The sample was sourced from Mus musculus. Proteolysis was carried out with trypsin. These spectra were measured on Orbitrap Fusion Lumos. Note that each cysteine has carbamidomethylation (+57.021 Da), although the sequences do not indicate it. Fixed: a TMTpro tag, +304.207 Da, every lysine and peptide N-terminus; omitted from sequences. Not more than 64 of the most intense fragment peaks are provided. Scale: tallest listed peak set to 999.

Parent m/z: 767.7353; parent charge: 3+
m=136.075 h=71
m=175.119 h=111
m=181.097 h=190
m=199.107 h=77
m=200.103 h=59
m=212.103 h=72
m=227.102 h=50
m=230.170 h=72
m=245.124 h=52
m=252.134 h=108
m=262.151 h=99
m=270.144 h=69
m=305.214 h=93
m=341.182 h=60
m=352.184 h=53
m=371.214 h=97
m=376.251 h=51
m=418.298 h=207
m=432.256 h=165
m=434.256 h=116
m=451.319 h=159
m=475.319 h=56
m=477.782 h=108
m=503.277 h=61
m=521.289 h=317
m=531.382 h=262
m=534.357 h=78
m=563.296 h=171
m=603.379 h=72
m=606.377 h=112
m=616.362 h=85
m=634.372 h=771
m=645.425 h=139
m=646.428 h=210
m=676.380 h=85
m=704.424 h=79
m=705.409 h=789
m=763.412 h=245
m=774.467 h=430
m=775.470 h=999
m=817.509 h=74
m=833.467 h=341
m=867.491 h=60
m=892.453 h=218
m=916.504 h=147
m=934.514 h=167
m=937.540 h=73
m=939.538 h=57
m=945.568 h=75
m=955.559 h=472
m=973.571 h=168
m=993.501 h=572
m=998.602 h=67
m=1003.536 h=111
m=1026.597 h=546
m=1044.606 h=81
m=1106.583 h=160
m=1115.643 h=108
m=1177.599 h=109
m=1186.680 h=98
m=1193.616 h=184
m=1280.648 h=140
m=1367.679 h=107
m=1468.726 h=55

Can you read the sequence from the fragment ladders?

Neutral precursor mass: 2300.184 Da, from m/z 767.7353 at charge 3+.

y-ion series, C-terminus onward, starting at 19.018 (water plus a proton):
y1 175.119: +156.101 = R
y2 262.151: +87.032 = S
y4 432.256: +170.105 = a gap that may be A + V, or G + L/I (this step gives no order)
y5 563.296: +131.040 = M
y6 676.380: +113.084 = L/I
y7 763.412: +87.032 = S
y8 892.453: +129.041 = E
y9 993.501: +101.048 = T
y10 1106.583: +113.082 = L/I
y11 1193.616: +87.033 = S
y12 1280.648: +87.032 = S
y13 1367.679: +87.031 = S
y14 1468.726: +101.047 = T
Gap between the last y ion and the whole peptide (MH+): 832.47 = residues not identified by this step

With a proton (1.007) as the starting point, the b ladder from the N-terminus reads:
b1 434.256: +433.249 = E with the terminal +304.21
b2 521.289: +87.033 = S
b3 634.372: +113.083 = L/I
b4 705.409: +71.037 = A
b5 833.467: +128.058 = Q
b6 934.514: +101.047 = T

Sequence with mass gaps: ESLAQTSSSLTESLM[170.105]SR. L = Leu or Ile.

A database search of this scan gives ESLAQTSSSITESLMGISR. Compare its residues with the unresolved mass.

170.105 Da is GI, whose residues add up to 170.106.
The whole peptide comes to 2300.185 Da, against 2300.184 measured.

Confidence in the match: confident
Assignments: 175.119: y1, 200.103: int. AQ, 245.124: y2-NH3, 262.151: y2, 305.214: tag ion, 432.256: y4, 434.256: b1, 503.277: b2-H2O, 521.289: b2, 563.296: y5, 606.377: a3, 616.362: b3-H2O, 634.372: b3, 676.380: y6, 705.409: b4, 763.412: y7, 833.467: b5, 892.453: y8, 916.504: b6-H2O, 934.514: b6, 993.501: y9, 1003.536: b7-H2O, 1106.583: y10, 1177.599: b9-H2O, 1193.616: y11, 1280.648: y12, 1367.679: y13, 1468.726: y14